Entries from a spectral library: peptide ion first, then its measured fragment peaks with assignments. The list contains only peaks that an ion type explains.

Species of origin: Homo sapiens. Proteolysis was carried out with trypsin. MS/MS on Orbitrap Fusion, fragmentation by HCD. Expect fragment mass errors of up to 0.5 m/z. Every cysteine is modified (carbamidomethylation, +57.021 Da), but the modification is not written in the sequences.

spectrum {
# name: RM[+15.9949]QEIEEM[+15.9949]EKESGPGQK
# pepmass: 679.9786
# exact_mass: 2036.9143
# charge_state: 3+
674.38|100 b5+,
129.09|60 a1+ or y1-H2O+,
628.25|45 y16+++,
561.35|30 b4+,
147.07|27 y1+,
702.42|27 y7+,
739.47|26 y13++,
932.41|25 b7+,
573.32|25 y6+,
631.70|23 b16+++,
486.32|20 y5+,
803.47|18 b6+,
830.54|18 y8+,
933.58|16 b7+ isotope,
258.19|15 y2-NH3+,
959.48|15 y9+,
429.31|15 y4+,
657.36|12 b5-NH3+,
553.93|10 y10++
}
Match probability: 99%

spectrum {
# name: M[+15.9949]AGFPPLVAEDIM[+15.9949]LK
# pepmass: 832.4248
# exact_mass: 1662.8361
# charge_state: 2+
621.59|100 y11++,
219.06|67 b2+,
276.11|57 b3+,
1241.69|49 y11+,
1242.73|36 y11+ isotope,
129.10|30 y1-H2O+,
395.21|30 a4+,
423.25|24 b4+,
1144.57|20 b11+ or y10+,
147.13|18 y1+,
191.09|18 a2+,
835.53|17 y7+,
829.50|14 b8+,
407.29|14 y3+,
520.31|13 y4+ or b5+,
764.43|10 y6+,
242.16|10 y2-H2O+,
258.14|10 b3-H2O+
}
Match probability: 99%

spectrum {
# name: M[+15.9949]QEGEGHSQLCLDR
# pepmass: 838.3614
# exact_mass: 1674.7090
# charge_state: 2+
259.17|100 b2-NH3+,
388.16|89 b3-NH3+,
175.04|70 y1+,
276.20|56 b2+,
891.44|43 y7+,
563.38|34 y4+,
258.09|33 b2-H2O+,
1273.65|31 b11+,
1085.66|27 y9+,
676.46|27 y5+,
892.48|24 y7+ isotope
}
Match probability: 99%